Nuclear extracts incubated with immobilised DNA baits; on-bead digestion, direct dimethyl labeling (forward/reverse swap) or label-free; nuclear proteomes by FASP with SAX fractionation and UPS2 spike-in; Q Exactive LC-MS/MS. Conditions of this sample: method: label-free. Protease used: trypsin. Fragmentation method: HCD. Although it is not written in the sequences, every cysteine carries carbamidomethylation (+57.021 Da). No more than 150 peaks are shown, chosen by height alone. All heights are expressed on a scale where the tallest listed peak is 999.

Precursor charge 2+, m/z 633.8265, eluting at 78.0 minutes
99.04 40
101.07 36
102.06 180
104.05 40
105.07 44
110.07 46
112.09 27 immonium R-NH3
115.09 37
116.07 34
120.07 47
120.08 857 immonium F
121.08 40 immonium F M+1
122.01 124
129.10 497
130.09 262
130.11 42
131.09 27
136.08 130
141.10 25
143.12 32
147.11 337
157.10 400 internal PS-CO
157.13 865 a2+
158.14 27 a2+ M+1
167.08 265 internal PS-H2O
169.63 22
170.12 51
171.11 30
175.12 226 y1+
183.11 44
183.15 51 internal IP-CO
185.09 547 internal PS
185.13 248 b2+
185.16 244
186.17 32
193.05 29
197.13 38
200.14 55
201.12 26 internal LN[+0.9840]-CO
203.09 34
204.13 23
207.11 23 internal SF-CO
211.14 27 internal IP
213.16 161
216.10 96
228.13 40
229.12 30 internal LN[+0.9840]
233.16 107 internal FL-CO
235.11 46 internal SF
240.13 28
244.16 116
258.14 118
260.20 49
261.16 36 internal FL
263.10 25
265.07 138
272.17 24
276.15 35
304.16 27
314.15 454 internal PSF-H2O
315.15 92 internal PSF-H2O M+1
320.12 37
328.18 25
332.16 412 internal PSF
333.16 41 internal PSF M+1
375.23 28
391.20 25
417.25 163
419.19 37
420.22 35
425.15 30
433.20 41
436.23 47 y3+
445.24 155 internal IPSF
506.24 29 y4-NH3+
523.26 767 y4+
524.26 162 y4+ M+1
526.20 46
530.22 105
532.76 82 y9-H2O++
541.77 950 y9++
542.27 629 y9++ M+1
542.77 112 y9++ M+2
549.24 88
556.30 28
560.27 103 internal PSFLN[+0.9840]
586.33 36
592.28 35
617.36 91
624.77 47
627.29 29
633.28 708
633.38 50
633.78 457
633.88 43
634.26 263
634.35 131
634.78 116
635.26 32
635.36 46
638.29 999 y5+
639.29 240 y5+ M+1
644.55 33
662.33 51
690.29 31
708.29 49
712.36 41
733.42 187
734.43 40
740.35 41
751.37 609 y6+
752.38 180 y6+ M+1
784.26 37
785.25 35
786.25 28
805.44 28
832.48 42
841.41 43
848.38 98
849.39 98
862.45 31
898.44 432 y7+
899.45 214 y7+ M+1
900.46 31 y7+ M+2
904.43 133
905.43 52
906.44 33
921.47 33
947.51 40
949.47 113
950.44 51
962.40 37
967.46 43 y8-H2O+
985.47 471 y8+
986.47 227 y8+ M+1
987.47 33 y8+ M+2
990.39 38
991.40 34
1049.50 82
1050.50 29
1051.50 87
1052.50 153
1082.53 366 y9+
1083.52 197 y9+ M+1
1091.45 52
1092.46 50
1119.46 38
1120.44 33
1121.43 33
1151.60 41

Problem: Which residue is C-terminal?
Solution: R (arginine).

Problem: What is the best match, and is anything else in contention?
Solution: AIPSFLN[+0.9840]SFNR
P(correct): 99%
Runners-up: none